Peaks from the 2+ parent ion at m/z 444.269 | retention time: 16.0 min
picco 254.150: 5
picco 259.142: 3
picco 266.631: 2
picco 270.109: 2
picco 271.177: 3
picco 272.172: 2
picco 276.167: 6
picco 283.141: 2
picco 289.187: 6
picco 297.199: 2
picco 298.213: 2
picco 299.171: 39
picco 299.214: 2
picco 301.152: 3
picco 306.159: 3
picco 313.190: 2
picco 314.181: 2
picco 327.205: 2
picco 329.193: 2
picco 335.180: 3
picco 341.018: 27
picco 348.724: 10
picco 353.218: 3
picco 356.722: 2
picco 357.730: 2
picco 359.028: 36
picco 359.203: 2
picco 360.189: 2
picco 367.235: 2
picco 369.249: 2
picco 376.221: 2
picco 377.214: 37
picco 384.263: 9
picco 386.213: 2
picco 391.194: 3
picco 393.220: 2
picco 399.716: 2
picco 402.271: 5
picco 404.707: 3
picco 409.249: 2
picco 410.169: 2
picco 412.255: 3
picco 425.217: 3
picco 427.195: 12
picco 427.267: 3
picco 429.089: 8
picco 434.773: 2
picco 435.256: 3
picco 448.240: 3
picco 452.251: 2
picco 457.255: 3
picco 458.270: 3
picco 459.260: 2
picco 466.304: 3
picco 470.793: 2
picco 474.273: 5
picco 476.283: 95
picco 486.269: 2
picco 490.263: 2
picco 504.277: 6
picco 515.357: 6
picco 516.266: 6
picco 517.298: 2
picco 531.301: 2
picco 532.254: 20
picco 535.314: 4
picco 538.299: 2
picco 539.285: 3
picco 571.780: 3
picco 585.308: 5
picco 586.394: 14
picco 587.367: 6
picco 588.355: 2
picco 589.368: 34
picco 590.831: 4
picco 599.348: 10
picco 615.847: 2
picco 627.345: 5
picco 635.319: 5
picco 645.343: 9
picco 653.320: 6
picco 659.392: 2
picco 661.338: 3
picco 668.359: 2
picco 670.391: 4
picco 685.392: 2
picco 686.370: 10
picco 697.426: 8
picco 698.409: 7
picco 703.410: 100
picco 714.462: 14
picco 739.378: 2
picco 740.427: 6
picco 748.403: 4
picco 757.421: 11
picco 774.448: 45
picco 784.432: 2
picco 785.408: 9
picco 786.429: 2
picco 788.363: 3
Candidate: LANIVTTR
How sure: 99%
Modified residues: none
Theoretical neutral mass: 886.5236 Da
Matched intensity: 50%
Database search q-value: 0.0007
Protein's organism: Myxococcus xanthus
Specificity: one end was not made by the enzyme
Annotated peaks: [(259.142, "y2-NH3"), (271.177, "a3"), (276.167, "y2"), (299.171, "b3"), (327.205, "NIV internal"), (359.203, "y3-H2O"), (360.189, "y3-NH3"), (377.214, "y3"), (384.263, "a4"), (412.255, "b4"), (458.270, "y4-H2O"), (459.260, "y4-NH3"), (476.283, "y4"), (589.368, "y5"), (703.410, "y6"), (757.421, "y7-NH3"), (774.448, "y7")]

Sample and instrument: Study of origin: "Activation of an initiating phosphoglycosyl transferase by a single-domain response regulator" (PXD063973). Origin (species): Myxococcus xanthus DK 1622. Sample details: strain: DK1622 background; material: cells. Digestion was done with trypsin. Mass spectrometer: Orbitrap Exploris 480. Fragmentation method: HCD.